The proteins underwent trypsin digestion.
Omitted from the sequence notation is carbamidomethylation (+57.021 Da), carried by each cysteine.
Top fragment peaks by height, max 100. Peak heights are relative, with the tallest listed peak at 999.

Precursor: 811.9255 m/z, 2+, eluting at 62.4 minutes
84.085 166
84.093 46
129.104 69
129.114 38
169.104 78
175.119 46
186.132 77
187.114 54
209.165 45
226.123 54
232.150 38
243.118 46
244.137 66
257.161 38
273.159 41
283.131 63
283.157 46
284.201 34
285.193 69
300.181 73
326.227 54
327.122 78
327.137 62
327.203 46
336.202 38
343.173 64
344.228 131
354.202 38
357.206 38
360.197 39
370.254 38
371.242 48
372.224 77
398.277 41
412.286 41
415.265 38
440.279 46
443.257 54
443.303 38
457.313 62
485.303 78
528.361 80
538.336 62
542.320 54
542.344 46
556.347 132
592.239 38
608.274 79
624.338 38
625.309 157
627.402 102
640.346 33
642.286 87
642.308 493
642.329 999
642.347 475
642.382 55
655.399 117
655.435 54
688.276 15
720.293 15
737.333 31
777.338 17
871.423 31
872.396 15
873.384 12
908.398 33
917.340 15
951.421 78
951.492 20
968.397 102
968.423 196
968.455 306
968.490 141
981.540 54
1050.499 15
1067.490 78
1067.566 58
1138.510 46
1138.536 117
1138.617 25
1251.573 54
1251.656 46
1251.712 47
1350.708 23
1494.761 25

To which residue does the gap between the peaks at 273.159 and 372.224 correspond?
The peaks are 99.065 apart, matching valine (V) with residue mass 99.068.

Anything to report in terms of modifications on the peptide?
No reportable modification.

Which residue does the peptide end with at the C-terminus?
Arginine, written R.

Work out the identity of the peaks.
175.119,y1 +R
360.197,y3 +QG
642.329,y6 +PAN
968.455,y9 +PND
1251.656,y12 +IAV
1350.708,y13 +V
1494.761,y15 +GS
273.159,b3 +KGS
372.224,b4 +V
485.303,b5 +I
556.347,b6 +A
981.540,b10
343.173,y3-NH3
625.309,y6-NH3
951.421,y9-NH3
1050.499,y10-NH3
538.336,b6-H2O
344.228,a4
457.313,a5
129.114,Imm-R

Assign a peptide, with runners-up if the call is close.
1. KGSVIAVPNDPANQGR | very high, 99%

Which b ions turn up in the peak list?
b3, b4, b5, b6 and b10.